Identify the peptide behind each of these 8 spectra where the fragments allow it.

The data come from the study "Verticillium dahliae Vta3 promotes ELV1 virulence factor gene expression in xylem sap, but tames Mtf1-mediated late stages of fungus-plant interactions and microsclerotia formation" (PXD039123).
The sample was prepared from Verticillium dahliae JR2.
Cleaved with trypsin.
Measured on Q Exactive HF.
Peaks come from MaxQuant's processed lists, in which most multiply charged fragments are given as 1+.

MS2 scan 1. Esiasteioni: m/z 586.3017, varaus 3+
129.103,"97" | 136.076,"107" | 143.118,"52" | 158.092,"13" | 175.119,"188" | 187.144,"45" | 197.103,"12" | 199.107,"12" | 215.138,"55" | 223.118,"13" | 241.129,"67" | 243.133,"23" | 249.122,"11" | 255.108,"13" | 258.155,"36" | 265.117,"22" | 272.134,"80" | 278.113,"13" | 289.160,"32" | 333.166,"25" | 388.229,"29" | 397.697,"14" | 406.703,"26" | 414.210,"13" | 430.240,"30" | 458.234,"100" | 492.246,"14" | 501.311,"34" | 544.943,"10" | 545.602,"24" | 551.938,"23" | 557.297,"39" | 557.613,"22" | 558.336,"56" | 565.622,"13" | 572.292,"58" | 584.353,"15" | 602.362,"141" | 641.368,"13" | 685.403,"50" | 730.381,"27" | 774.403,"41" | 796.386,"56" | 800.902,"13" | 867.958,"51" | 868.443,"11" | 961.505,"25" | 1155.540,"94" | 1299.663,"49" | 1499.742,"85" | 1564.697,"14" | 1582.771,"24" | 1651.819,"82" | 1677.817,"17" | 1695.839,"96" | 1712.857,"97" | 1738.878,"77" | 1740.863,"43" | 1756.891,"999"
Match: TRAEVKFEGDTLVNR + a sodium ion in place of a proton (+21.982 Da) (site open) [90%]
Taxon: Aequorea victoria | Precursor neutral mass: 1755.883 Da
Assignments: y1-NH3 (158.092), y1 (175.119), b2-NH3 (241.129), b2 (258.155), y2-NH3 (272.134), y2 (289.160), y3 (388.229), a4 (430.240), b4 (458.234), y4 (501.311), b5 (557.297), y5-H2O (584.353), y5 (602.362), b6 (685.403), y7 (796.386), b8 (961.505), b10 (1155.540), y11 (1299.663), y13 (1499.742), b14 (1582.771), prec (1756.891)

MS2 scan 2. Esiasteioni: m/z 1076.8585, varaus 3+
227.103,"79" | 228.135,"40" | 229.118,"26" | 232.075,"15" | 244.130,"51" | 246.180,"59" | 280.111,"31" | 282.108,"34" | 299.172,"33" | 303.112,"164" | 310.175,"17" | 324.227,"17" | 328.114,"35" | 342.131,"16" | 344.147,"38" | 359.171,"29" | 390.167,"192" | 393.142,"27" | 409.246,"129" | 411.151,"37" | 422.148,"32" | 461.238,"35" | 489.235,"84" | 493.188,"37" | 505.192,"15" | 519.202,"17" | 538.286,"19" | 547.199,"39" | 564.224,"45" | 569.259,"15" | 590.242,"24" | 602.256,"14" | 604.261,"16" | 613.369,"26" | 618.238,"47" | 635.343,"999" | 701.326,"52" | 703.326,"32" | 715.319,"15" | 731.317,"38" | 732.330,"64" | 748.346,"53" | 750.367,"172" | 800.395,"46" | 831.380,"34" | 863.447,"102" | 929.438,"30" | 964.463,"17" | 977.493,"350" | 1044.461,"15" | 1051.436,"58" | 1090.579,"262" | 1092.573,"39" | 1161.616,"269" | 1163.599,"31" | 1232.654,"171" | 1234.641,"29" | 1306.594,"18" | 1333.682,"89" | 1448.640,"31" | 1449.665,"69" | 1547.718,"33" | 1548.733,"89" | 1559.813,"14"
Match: AAC(+57.02)FNALGDWDKVVEDTTAAINLDPEYVK as its M+3 isotope [99%]
Precursor neutral mass: 3227.554 Da (M+3 peak) | Order taken from the database: A1-C3, F4-N5, A6-L7, G8-V14, E15-T17, V28-K29
Assignments: internal PE (227.103), internal IN (228.135), internal VE (229.118), internal AC(+57.02) (232.075), internal DK (244.130), y2 (246.180), internal NAL (299.172), b3 (303.112), internal DPE (342.131), internal VED (344.147), internal PEY (390.167), y3 (409.246), internal C(+57.02)FN (422.148), internal PEYV (489.235), internal AC(+57.02)FN (493.188), internal DPEY (505.192), y4 (538.286), b5-NH3 (547.199), b5 (564.224), b6-NH3 (618.238), y5 (635.343), b7-NH3 (731.317), b7 (748.346), y6 (750.367), y7 (863.447), y8 (977.493), y9 (1090.579), y10 (1161.616), y11 (1232.654), y12 (1333.682), b14 (1547.718), b14 iso1 (1548.733)

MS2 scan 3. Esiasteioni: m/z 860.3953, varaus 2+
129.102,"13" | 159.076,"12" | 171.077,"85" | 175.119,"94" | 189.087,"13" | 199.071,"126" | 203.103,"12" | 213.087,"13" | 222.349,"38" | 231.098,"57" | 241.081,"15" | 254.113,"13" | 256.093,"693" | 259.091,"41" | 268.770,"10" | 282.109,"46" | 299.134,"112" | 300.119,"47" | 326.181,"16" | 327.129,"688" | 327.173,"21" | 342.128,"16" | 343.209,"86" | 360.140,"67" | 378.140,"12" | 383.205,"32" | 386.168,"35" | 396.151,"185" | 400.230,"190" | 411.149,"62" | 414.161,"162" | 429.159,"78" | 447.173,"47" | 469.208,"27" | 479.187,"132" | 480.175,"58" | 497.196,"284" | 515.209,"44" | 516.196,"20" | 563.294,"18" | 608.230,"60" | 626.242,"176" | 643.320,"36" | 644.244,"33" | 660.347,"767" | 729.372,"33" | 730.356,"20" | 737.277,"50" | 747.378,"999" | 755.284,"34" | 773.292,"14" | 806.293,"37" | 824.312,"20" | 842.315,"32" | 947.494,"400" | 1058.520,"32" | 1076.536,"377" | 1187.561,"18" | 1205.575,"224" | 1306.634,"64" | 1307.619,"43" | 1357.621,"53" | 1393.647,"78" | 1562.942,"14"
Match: TN(-17.03)GASTEESISPYGPAR [75%]
Precursor neutral mass: 1718.776 Da
Assignments: internal AS (159.076), a2 (171.077), y1 (175.119), internal ST (189.087), b2 (199.071), internal TE-CO (203.103), internal TE-H2O (213.087), internal TE (231.098), internal EE-H2O (241.081), b3 (256.093), internal EE (259.091), a4 (299.134), y3-NH3 (326.181), b4 (327.129), internal TEE-H2O (342.128), y3 (343.209), internal TEE (360.140), y4-NH3 (383.205), a5 (386.168), b5-H2O (396.151), y4 (400.230), b5 (414.161), internal STEE (447.173), b6-H2O (497.196), b6 (515.209), y5 (563.294), b7-H2O (626.242), y6-NH3 (643.320), y6 (660.347), y7-H2O (729.372), y7-NH3 (730.356), y7 (747.378), b8-H2O (755.284), b8 (773.292), b9-H2O (842.315), y9 (947.494), y10-H2O (1058.520), y10 (1076.536), y11-H2O (1187.561), y11 (1205.575), y12 (1306.634), y13 (1393.647)

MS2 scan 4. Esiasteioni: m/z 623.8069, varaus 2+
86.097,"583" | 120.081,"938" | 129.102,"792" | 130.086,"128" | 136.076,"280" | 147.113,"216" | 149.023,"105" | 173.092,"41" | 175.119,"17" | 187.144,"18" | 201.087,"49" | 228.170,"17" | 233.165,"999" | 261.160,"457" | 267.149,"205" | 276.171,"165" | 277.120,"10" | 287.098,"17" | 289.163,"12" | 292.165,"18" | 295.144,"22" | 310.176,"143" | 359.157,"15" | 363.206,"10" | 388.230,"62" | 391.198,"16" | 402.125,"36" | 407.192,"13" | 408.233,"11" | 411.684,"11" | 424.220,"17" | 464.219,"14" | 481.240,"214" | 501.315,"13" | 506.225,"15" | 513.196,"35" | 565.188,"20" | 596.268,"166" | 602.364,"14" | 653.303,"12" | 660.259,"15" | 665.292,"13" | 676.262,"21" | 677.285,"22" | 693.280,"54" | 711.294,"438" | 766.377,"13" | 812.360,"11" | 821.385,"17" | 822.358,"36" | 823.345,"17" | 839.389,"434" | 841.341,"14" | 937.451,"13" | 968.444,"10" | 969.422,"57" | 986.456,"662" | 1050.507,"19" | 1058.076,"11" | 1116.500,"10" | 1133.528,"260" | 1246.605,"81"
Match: IFFKDDGNYK [99%]
Precursor mass error: -3.0 ppm | Taxon: Aequorea victoria | Precursor neutral mass: 1245.599 Da | Specificity: one end was not made by the enzyme | Order taken from the database: none
Assignments: immonium L/I (86.097), immonium F (120.081), y1-H2O (129.102), y1-NH3 (130.086), immonium Y (136.076), y1 (147.113), a2 (233.165), b2 (261.160), internal FF-CO (267.149), internal FK (276.171), internal DGN (287.098), y2-H2O (292.165), internal FF (295.144), y2 (310.176), internal KDD (359.157), internal FKD (391.198), internal DDGN (402.125), y3-NH3 (407.192), y7-NH3++ (411.684), y3 (424.220), y4-NH3 (464.219), y4 (481.240), internal FKDD (506.225), y5 (596.268), y6-H2O (693.280), y6 (711.294), b6 (766.377), y7-H2O (821.385), y7-NH3 (822.358), y7 (839.389), y8-H2O (968.444), y8 (986.456), y9-NH3 (1116.500), y9 (1133.528), prec (1246.605)

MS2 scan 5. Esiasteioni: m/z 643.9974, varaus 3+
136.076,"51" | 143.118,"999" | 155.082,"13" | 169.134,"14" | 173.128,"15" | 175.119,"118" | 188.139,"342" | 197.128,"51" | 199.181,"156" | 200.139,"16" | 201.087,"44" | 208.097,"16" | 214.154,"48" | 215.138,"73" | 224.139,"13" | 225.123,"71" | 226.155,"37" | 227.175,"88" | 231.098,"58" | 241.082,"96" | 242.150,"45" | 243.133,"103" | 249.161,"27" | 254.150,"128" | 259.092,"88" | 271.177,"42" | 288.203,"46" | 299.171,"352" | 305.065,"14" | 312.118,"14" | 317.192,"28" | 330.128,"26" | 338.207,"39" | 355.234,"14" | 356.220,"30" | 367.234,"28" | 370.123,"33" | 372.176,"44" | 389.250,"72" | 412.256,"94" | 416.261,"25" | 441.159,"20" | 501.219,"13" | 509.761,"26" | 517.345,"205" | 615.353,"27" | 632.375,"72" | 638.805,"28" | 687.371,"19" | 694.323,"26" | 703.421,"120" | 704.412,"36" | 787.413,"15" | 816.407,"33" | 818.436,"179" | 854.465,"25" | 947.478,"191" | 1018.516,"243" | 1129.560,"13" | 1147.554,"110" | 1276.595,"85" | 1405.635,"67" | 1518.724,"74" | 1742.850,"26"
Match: (+57.02)-LQLLEEEAEDADKTLR [70%]
Precursor neutral mass: 1928.970 Da
Assignments: a1 (143.118), y1 (175.119), internal TL-H2O (197.128), internal LL-CO (199.181), internal EA (201.087), internal QL-CO (214.154), internal TL (215.138), internal LE-H2O (225.123), internal LL (227.175), internal EE-CO (231.098), internal EE-H2O (241.082), internal QL (242.150), internal LE (243.133), internal EE (259.092), a2 (271.177), y2 (288.203), b2 (299.171), internal EEA-H2O (312.118), internal EEA (330.128), internal LLE-H2O (338.207), internal QLL (355.234), internal LLE (356.220), internal LEE (372.176), y3 (389.250), b3 (412.256), internal LEEE (501.219), y9++ (509.761), y4 (517.345), y5 (632.375), y11++ (638.805), y12-H2O++ (694.323), y14++ (816.407), y7 (818.436), y8 (947.478), y9 (1018.516), y10 (1147.554), y11 (1276.595), y12 (1405.635), y13 (1518.724), y15-NH3 (1742.850)

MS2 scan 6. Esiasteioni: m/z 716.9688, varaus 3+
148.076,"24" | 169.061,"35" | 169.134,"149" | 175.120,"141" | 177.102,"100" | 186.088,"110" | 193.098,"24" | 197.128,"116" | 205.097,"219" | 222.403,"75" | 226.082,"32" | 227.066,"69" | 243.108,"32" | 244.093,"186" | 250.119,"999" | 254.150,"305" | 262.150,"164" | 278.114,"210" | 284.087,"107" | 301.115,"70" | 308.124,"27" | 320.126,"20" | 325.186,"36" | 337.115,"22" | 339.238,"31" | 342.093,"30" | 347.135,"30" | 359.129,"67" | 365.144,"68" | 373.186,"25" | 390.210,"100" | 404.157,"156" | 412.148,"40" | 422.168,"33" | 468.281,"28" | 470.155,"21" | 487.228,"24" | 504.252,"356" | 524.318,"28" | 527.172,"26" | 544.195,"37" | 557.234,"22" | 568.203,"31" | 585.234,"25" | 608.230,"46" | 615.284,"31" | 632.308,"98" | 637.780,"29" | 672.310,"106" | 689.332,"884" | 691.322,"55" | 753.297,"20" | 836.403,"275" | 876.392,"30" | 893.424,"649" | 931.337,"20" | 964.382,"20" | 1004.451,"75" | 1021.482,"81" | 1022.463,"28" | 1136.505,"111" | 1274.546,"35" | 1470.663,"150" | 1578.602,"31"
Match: (+57.02)-GYSGYGQDQDQGFGQNQSR [70%]
Precursor neutral mass: 2147.885 Da
Assignments: y1 (175.120), internal GF-CO (177.102), internal GQ (186.088), internal GF (205.097), internal QN (243.108), internal QD (244.093), a2 (250.119), y2 (262.150), b2 (278.114), internal GQD (301.115), internal YSG (308.124), b3-H2O (347.135), b3 (365.144), y3-NH3 (373.186), y3 (390.210), b4-H2O (404.157), b4 (422.168), y4-NH3 (487.228), y4 (504.252), a5 (557.234), b5 (585.234), y5-NH3 (615.284), y5 (632.308), y6-NH3 (672.310), y6 (689.332), y7 (836.403), y8-NH3 (876.392), y8 (893.424), y9-NH3 (1004.451), y9 (1021.482), y10 (1136.505)

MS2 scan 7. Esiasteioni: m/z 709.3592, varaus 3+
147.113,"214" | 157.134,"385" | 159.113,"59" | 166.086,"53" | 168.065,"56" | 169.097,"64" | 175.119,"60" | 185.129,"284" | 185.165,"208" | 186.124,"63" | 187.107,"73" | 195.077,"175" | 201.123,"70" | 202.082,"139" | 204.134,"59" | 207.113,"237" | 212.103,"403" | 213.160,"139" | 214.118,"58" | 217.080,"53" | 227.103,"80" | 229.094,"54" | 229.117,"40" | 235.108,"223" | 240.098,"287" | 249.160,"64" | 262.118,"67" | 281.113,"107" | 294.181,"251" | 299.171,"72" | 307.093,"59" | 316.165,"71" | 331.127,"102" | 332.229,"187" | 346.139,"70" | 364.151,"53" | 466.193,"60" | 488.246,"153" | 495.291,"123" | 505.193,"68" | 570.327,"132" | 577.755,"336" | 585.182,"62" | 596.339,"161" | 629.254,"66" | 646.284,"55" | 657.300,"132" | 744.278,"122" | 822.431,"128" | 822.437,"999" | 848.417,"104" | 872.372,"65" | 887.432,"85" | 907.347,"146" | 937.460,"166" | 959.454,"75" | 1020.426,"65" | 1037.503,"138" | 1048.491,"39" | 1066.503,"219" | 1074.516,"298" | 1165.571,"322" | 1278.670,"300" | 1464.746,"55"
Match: IANSEFSVLVEDPETYKK(+57.02) [65%] or IANSEFSVLVEDPETYK(+57.02)K [10%]
Precursor neutral mass: 2125.056 Da
Assignments for the leading candidate: a2 (157.134), b2 (185.129), y1-H2O (186.124), y1-NH3 (187.107), y1 (204.134), b3 (299.171), internal NSE (331.127), y2 (332.229), internal SEF-H2O (346.139), internal SEF (364.151), y3 (495.291), y4 (596.339), y6 (822.437), b8 (848.417), y7 (937.460), y8-H2O (1048.491), y8 (1066.503), y9 (1165.571), y12 (1464.746)

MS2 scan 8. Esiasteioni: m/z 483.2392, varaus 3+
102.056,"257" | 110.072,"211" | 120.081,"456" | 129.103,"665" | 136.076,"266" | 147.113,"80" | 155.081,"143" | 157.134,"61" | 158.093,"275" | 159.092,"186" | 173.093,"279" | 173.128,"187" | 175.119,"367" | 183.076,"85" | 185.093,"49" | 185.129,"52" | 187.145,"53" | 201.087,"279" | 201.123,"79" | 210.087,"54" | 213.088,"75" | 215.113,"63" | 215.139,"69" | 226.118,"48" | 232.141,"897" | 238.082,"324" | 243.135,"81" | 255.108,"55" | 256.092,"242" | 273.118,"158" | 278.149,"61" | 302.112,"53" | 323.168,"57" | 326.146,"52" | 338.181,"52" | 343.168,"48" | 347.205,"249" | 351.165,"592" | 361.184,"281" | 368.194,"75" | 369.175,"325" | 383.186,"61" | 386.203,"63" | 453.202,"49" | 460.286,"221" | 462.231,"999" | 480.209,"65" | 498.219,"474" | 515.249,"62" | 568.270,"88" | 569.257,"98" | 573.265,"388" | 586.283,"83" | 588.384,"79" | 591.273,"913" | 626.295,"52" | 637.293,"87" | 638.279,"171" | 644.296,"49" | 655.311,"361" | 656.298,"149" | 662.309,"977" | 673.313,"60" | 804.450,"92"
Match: (+57.02)-QSLEASLAETEGR [70%]
Precursor neutral mass: 1446.696 Da
Assignments: immonium E (102.056), internal LA-CO (157.134), a1 (158.093), internal EA-CO (173.093), internal SL-CO (173.128), y1 (175.119), internal EA-H2O (183.076), internal LA (185.129), internal EA (201.087), internal SL (201.123), y2-NH3 (215.113), internal LE-CO (215.139), y2 (232.141), internal LE (243.135), b2-H2O (255.108), b2-NH3 (256.092), b2 (273.118), y3-H2O (343.168), y3 (361.184), b3-H2O (368.194), b3-NH3 (369.175), b3 (386.203), y4 (462.231), b4-NH3 (498.219), b4 (515.249), b5-H2O (568.270), b5-NH3 (569.257), y5-H2O (573.265), b5 (586.283), y5 (591.273), y6-H2O (644.296), b6-H2O (655.311), b6-NH3 (656.298), y6 (662.309), b6 (673.313)